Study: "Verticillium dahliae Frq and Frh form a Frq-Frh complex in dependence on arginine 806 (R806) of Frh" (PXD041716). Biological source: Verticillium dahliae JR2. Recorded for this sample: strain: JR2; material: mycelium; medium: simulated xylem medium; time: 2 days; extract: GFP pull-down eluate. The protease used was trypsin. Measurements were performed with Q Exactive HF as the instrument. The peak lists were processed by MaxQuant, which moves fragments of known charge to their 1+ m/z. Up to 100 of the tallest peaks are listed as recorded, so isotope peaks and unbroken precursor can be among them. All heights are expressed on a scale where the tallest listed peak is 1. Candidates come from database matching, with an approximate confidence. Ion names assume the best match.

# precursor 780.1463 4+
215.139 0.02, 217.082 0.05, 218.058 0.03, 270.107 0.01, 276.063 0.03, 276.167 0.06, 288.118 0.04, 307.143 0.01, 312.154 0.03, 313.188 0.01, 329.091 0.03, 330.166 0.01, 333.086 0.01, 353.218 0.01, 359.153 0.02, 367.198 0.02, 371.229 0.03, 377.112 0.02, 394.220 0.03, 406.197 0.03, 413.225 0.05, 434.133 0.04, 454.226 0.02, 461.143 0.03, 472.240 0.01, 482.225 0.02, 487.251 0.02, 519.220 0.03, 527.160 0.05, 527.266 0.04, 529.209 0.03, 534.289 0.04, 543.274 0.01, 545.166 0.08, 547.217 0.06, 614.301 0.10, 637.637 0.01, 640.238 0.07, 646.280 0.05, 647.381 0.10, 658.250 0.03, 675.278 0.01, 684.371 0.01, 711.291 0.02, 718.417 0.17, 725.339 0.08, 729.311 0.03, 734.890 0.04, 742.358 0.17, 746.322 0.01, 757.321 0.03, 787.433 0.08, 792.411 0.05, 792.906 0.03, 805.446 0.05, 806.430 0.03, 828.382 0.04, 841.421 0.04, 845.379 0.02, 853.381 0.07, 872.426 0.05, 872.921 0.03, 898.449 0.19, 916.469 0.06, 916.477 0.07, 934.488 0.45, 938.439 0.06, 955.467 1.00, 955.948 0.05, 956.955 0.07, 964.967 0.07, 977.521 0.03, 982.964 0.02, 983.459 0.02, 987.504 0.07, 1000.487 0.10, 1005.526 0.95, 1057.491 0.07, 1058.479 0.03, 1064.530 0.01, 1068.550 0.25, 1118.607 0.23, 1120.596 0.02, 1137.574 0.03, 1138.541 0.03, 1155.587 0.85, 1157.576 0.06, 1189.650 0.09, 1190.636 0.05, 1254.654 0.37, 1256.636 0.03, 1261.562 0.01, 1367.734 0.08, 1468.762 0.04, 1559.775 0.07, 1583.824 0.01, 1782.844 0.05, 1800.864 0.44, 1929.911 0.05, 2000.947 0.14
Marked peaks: 215.14 -> internal-TL, 217.08 -> internal-SE, 218.06 -> internal-GC(cam), 270.11 -> internal-ASE-H2O, 276.06 -> internal-C(cam)D, 276.17 -> y2, 288.12 -> internal-ASE, 312.15 -> internal-DTL-H2O, 313.19 -> internal-LAQ, 330.17 -> internal-DTL, 333.09 -> internal-GC(cam)D, 353.22 -> b3-H2O, 359.15 -> internal-ASEA, 371.23 -> b3, 377.11 -> internal-C(cam)DT, 394.22 -> b7-H2O(2+), 406.20 -> internal-LEY, 413.23 -> y3, 434.13 -> internal-GC(cam)DT, 461.14 -> internal-QGC(cam)D, 527.27 -> y4, 534.29 -> b4, 614.30 -> y5, 647.38 -> b5, 684.37 -> y13(2+), 718.42 -> b6, 725.34 -> y6-NH3, 734.89 -> y14(2+), 742.36 -> y6, 787.43 -> b7-H2O, 792.41 -> y15(2+), 792.91 -> y15(2+) 13C, 805.45 -> b7, 841.42 -> y7, 872.43 -> y16(2+), 872.92 -> y16(2+) 13C, 898.45 -> y8, 916.48 -> b8-H2O, 934.49 -> b8, 938.44 -> y9-NH3, 955.47 -> y9, 955.95 -> y18-H2O(2+), 964.97 -> y18(2+), 987.50 -> b9-H2O, 1000.49 -> y19(2+), 1005.53 -> b9, 1068.55 -> y10, 1118.61 -> b10, 1137.57 -> y11-H2O, 1155.59 -> y11, 1189.65 -> b11, 1254.65 -> y12, 1367.73 -> y13, 1583.82 -> y15, 1782.84 -> y17-H2O, 1800.86 -> y17
Match: KLEYLASEALAQGC(cam)DTLVSIGGVQSNHTR [99%]
Mods: carbamidomethylation on C14
Cleavages seen: 25 of 28
Measured neutral mass: 3116.556 Da